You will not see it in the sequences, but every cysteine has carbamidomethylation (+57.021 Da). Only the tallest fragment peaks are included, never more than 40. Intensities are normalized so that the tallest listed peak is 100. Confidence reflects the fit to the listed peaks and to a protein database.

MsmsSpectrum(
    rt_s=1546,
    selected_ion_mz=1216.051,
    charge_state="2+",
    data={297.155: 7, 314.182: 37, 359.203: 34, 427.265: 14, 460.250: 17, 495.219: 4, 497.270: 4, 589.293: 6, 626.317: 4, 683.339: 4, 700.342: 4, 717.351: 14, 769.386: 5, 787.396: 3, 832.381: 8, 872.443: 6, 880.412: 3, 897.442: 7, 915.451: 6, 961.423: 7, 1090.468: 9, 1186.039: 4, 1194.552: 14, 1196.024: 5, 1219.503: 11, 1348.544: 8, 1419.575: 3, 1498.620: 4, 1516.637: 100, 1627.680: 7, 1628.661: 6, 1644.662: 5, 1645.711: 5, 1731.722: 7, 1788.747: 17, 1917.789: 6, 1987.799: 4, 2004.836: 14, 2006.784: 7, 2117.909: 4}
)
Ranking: {"(+43.01)-AAKLSEGSQPAEEEEDQETPSR": "99%"}
Mods: carbamylation on the N-terminus | Theoretical neutral mass: 2430.0783 Da | Source protein: Apoptotic chromatin condensation inducer in the nucleus (ACIN1, Q9UKV3) | Residues: 236-257 | Organism: Homo sapiens | Neutral mass: 2430.087 Da
Assignments:
- 1516.637: y13
- 314.182: b3
- 359.203: y3
- 1788.747: y16
- 460.250: y4
- 427.265: b4
- 2004.836: y18
- 717.351: y6
- 1219.503: y10
- 1090.468: y9
- 1348.544: y11
- 832.381: y7
- 1731.722: y15
- 961.423: y8
- 1627.680: y14-NH3
- 297.155: b3-NH3
- 897.442: b9-H2O
- 589.293: y5
- 915.451: b9
- 1917.789: y17
- 769.386: b8-H2O
- 1498.620: y13-H2O
- 2117.909: y19
- 626.317: b6-NH3
- 497.270: b5-NH3
- 1987.799: y18-NH3
- 683.339: b7-NH3
- 787.396: b8
- 1419.575: y12

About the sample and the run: Sample origin: Homo sapiens. Enzyme: trypsin. MS/MS fragmentation: HCD.